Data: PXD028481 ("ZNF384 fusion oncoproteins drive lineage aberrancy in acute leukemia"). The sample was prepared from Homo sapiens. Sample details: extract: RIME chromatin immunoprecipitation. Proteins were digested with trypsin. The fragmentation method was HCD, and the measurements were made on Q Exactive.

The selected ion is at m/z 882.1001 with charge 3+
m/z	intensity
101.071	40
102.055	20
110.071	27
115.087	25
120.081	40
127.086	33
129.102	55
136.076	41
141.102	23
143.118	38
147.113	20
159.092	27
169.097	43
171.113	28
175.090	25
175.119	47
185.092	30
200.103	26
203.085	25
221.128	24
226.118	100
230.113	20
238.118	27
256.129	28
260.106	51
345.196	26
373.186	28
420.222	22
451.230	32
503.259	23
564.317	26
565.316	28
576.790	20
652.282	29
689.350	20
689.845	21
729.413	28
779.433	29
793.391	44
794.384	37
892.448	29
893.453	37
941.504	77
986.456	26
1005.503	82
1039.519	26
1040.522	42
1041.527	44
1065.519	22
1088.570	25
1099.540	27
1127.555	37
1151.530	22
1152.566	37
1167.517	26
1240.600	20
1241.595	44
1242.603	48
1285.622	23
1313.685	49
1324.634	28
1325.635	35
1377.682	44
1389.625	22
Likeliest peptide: GHN(+0.98)GWVTQIATTPQFPDM(+15.99)ILSASR
Est. probability: 80%
Annotated peaks:
101.071  imm. Q
110.071  imm. H
120.081  imm. F
159.092  imm. W
175.119  y1
373.186  internal PQF
420.222  y4
503.259  y9(2+)
576.790  y10(2+)
652.282  b6
689.350  y12(2+)
689.845  y12(2+) iso1
941.504  y9-CH4SO
1005.503  y9
1065.519  b10
1088.570  y10-CH4SO
1152.566  y10
1285.622  y23-NH3(2+)
1313.685  y12-CH4SO
1377.682  y12